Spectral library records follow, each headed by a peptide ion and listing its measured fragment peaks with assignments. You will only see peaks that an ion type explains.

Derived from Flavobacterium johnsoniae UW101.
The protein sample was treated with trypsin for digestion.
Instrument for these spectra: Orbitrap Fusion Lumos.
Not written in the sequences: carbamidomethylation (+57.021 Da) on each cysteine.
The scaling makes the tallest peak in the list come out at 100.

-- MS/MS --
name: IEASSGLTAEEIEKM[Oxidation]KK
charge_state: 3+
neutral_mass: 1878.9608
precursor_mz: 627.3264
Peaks
[173.091, 5] int. TA
[215.138, 100] a2
[243.133, 84] b2
[275.207, 7] y2
[303.129, 4] int. ASSG
[314.170, 10] b3
[388.218, 10] y6-17^2
[422.242, 8] y3
[517.260, 5] y8-17^2
[550.337, 11] y4
[561.297, 4] y9^2
[579.821, 4] y10-64^2
[611.820, 19] y10^2
[661.362, 8] y5-18
[664.873, 8] y12-64^2
[668.362, 5] y11^2
[679.378, 13] y5
[696.872, 17] y12^2
[708.390, 8] y13-64^2
[731.383, 4] y13-18^2
[740.388, 27] y13^2
[751.905, 14] y14-64^2
[774.898, 4] y14-18^2
[775.401, 5] y14-18^2 M+1
[783.904, 35] y14^2
[787.423, 38] y15-64^2
[792.463, 11] y6
[810.416, 12] y15-18^2
[810.916, 13] y15-17^2
[819.422, 100] y15^2
[851.943, 11] y16-64^2
[857.506, 7] y7-64
[874.938, 14] y16-18^2
[875.440, 16] y16-18^2 M+1
[883.943, 38] y16^2
[921.503, 14] y7
[986.548, 10] y8-64
[1032.534, 4] y8-18
[1050.541, 27] y8
[1057.585, 15] y9-64
[1121.582, 27] y9
[1158.630, 21] y10-64
[1222.629, 43] y10
[1392.732, 6] y12
Probability: 99%